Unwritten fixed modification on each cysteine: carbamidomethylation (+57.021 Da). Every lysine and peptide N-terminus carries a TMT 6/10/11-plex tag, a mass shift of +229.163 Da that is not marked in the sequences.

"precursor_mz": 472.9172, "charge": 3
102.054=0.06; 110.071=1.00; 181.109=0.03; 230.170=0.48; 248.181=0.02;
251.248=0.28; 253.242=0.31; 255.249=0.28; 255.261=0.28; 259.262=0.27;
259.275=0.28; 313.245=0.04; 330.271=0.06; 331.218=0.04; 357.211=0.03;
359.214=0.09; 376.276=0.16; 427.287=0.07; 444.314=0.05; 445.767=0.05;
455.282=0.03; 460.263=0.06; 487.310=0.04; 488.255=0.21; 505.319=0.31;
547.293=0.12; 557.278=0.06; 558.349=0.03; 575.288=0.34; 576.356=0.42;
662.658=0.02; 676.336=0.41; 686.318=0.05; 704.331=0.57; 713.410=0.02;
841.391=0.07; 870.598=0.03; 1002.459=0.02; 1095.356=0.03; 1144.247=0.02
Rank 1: EESEHAEK
Conf.: 99%
Could also be: none
Molecular formula: C54[13C]8H99N13[15N]2O22
Precursor mass error: -0.0 ppm
Share of listed intensity explained: 68%
Bond coverage: 7 of 7
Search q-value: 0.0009
Taxon: Mytilus galloprovincialis
Neutral mass: 1415.730 Da
Assignments: 110.07 immonium H, 704.33 b4, 230.17 whole tag, 576.36 y3, 676.34 a4, 575.29 b3, 505.32 y2, 488.26 b2, 376.28 y1, 547.29 a3, 359.21 b1, 841.39 b5, 460.26 a2, 557.28 b3-H2O, 102.05 immonium E, 686.32 b4-H2O, 331.22 a1, 487.31 y2-H2O, 357.21 y4++, 558.35 y3-H2O, 713.41 y4

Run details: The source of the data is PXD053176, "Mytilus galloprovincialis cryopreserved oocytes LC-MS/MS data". Sample origin: Mytilus galloprovincialis. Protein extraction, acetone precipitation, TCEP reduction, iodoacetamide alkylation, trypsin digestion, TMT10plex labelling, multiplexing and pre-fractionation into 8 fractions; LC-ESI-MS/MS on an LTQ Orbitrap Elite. Recorded for this sample: material: oocytes; multiplexed conditions: seawater control, DMSO 1.5 M, ethylene glycol 1.5 M, each cryoprotectant with flash freezing or monitored slow freezing; fraction: 3. Cleavage enzyme: trypsin. What were the spectra measured on? LTQ Orbitrap Elite.